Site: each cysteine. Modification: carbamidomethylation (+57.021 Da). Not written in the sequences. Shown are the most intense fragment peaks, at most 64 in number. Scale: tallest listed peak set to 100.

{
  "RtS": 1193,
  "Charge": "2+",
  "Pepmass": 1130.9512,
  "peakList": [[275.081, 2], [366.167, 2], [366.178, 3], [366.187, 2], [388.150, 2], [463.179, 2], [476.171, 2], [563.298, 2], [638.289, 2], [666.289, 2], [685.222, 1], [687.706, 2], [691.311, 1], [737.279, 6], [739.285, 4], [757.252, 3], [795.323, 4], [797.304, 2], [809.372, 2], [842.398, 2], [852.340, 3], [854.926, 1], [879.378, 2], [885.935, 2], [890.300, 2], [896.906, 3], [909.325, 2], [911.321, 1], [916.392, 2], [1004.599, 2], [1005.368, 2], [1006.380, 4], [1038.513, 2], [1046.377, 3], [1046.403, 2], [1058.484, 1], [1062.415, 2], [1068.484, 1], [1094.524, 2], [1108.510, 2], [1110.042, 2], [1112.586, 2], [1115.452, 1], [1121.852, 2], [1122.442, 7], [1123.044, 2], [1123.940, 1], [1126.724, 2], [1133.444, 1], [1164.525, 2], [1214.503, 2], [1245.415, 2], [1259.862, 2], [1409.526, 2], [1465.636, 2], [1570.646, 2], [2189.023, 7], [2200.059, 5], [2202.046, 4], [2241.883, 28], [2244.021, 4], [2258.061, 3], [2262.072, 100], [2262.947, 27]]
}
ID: HLDGNEEGFSQHGDNCAGCR via the M+1 peak
Estimated probability: 0.90
Modifications: only the fixed ones; Molecular formula: C88H130N32O35S2; Intensity explained: 10%; Bonds covered: 8 of 19
Assignments: 366.178 is b3, 638.289 is a6, 666.289 is b6, 737.279 is y6, 795.323 is b7, 852.340 is b8, 909.325 is y8, 1005.368 is y18 2+, 1046.377 is y9, 1214.503 is b11

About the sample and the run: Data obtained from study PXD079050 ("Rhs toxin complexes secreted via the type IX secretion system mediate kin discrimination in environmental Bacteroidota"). Sample: Chryseobacterium nematophagum. Recorded for this sample: material: culture supernatant (secreted proteins); time: overnight culture; extract: TCA precipitation. The digesting enzyme was trypsin. Run on timsTOF HT.